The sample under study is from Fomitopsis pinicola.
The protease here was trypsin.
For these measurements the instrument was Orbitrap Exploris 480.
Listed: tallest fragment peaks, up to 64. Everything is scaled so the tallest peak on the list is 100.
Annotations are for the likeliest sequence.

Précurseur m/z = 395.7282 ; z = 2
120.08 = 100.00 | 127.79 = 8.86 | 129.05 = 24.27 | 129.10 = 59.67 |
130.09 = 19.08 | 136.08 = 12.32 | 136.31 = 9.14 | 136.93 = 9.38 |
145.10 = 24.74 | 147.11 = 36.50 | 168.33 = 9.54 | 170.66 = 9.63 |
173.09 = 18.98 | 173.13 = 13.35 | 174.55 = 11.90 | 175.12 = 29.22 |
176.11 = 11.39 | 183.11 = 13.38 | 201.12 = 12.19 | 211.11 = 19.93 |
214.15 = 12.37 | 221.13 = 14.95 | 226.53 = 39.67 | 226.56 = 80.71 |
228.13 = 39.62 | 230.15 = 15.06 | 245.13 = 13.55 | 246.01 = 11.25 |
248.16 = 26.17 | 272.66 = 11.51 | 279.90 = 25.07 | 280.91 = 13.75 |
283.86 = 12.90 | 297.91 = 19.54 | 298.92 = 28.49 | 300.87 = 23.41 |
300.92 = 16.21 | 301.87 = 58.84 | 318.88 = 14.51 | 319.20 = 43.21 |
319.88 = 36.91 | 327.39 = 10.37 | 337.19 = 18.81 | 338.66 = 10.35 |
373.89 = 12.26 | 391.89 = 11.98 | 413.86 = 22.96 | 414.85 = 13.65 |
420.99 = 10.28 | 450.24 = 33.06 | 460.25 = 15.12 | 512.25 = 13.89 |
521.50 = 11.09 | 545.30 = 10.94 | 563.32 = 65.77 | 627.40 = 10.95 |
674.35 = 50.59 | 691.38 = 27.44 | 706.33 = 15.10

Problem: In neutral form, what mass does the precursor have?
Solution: The calculation (m/z − 1.00728) × 2 returns 789.442 Da.

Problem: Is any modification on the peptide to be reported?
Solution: Modifications to report: none.

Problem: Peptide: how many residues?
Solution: The peptide is 7 residues long.

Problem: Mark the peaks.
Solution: y1 147.11, y2 248.16, y3 319.20, y4 450.24, y5 563.32, y6 691.38, b2 228.13, y1-18 129.10, y1-17 130.09, y2-18 230.15, y6-17 674.35, y6-18(2+) 337.19, b2-17 211.11

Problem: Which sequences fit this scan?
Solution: VQIMATK
Match confidence: very strong

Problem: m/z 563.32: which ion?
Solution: Peak m/z 563.32 -> y5: the last 5 residues (IMATK), charge 1+.

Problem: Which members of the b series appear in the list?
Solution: b2.